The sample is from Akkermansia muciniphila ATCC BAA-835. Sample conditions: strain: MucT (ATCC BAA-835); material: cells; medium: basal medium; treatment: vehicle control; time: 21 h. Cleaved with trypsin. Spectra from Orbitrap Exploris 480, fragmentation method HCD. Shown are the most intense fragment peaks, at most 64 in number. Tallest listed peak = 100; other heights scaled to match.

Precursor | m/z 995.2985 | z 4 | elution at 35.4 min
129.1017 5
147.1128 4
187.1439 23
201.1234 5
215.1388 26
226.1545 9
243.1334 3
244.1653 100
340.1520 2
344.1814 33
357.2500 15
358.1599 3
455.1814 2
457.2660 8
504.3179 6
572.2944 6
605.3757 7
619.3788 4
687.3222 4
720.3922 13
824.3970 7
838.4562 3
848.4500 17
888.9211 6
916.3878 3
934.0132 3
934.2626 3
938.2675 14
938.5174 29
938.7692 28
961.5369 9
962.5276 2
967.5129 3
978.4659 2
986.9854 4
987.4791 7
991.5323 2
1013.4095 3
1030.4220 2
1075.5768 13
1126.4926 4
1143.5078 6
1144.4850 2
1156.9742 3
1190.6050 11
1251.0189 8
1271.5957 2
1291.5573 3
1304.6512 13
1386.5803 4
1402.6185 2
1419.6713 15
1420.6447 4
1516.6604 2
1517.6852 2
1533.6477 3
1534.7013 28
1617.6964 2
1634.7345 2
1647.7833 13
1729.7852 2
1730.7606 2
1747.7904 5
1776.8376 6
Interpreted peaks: y1 (147.1128) | y2 (244.1653) | y6³⁺ (215.1388) | y12²⁺ (619.3788) | y36⁴⁺ (938.2675) | y1-H2O (129.1017) | y2-H2O (226.1545) | b10-H2O (978.4659) | a2 (201.1234) | y36⁴⁺ M+1 (938.5174) | y36⁴⁺ M+2 (938.7692)
Possible sequences:
* DIPNAGDEALKNLDHDGVIRIGAEVKPGDILVGKITPK 60%
* anything else 40%
Probably co-isolated: TLELDDNDNLQDTFIPK (2+, m/z 995.98): b3 (344.1814) | y3 (357.2500) | b4 (457.2660) | y4 (504.3179) | b5 (572.2944) | b6 (687.3222) | y6 (720.3922) | y7 (848.4500) | b8 (916.3878) | y8 (961.5369) | y9 (1075.5768) | y10 (1190.6050) | y11 (1304.6512) | y12 (1419.6713) | y13 (1534.7013) | y14 (1647.7833) | y15 (1776.8376)